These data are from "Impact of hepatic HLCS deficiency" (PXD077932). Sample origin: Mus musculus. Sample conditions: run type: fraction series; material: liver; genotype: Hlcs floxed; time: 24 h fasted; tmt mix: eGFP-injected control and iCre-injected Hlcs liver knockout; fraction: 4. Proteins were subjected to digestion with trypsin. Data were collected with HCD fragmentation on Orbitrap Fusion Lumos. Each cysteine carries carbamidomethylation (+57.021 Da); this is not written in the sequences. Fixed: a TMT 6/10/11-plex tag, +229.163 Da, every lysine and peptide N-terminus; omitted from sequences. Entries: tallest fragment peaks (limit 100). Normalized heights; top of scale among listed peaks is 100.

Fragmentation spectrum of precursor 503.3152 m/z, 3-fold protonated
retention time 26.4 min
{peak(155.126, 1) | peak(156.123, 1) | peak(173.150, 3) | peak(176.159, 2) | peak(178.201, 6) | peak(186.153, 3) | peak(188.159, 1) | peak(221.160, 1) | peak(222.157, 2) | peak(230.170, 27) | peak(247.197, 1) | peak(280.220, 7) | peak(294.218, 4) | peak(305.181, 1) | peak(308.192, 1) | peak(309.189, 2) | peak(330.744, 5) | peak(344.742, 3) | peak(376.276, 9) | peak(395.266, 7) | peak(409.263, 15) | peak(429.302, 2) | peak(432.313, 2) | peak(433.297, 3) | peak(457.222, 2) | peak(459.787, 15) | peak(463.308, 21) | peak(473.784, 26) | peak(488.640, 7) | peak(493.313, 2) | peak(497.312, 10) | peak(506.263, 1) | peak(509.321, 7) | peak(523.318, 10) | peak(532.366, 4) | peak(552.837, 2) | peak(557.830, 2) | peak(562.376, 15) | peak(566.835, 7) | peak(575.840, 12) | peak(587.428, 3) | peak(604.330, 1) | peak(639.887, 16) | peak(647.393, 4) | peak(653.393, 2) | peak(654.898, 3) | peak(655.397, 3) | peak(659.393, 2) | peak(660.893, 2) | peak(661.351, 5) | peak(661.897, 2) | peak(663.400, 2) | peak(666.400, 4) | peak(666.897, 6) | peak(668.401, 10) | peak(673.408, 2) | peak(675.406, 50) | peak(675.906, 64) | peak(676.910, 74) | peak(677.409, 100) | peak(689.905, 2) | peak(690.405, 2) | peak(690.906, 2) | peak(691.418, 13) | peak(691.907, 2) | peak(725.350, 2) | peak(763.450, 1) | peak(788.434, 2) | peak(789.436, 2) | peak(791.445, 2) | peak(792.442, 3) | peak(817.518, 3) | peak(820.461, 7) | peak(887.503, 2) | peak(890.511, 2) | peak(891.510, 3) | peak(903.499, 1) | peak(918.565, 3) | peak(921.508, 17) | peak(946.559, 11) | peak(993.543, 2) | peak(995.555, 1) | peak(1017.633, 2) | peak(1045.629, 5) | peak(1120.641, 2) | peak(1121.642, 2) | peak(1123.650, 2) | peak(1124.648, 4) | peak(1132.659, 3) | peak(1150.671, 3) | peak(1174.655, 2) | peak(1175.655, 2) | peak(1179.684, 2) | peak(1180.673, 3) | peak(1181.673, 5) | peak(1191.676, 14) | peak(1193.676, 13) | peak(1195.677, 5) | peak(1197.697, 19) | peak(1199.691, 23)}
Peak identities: 376.28 -> y_1 +K, 463.31 -> y_2 +S, 562.38 -> y_3 +V, 691.42 -> y_4 +E, 820.46 -> y_5 +E, 921.51 -> y_6 +T, 587.43 -> b_1 +K, 294.22 -> b_1^2, 344.74 -> b_2^2 +T, 817.52 -> b_3 +E, 409.26 -> b_3^2, 946.56 -> b_4 +E, 473.78 -> b_4^2, 1045.63 -> b_5 +V, 523.32 -> b_5^2, 1132.66 -> b_6 +S, 566.84 -> b_6^2, 673.41 -> y_4-18, 903.50 -> y_6-18, 557.83 -> b_6-18^2, 918.57 -> a_4, 1017.63 -> a_5, 497.31 -> precursor-18^3, 230.17 -> cleaved tag
Top candidate: KTEEVSK [85%]; alternatively other [15%]
Modified residues: only the fixed ones
Elemental formula: C58[13C]12H121N12[15N]3O20
Calculated monoisotopic mass: 1506.9226 Da
Precursor neutral mass: 1506.924 Da
Order taken from the database: none